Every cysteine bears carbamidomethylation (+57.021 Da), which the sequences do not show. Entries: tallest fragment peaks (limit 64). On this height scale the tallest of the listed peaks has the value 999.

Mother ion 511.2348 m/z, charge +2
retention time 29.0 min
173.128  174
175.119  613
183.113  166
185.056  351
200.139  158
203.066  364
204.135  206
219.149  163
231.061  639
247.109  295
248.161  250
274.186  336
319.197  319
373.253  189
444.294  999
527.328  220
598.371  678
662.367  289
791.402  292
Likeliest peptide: DDEAM[Oxidation]AVVR (confidence 99%)
Elemental formula: C40H68N12O17S
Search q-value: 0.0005
Observed mass: 1020.455 Da
Order taken from the database: A4-M5
Ions assigned:
| m/z | ion |
|---|---|
| 175.119 | y1 |
| 203.066 | a2 |
| 231.061 | b2 |
| 274.186 | y2 |
| 373.253 | y3 |
| 444.294 | y4 |
| 527.328 | y5-CH4SO |
| 662.367 | y6 |
| 791.402 | y7 |

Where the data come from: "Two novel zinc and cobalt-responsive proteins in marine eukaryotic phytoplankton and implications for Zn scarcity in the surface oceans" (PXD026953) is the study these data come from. The sample: organism: Thalassiosira pseudonana; strain: CCMP1335; material: whole cells; treatment: cobalt added (no zinc); time: log phase; medium: EDTA-buffered trace metal seawater medium. For digestion, trypsin was used. MS/MS acquired on Q Exactive.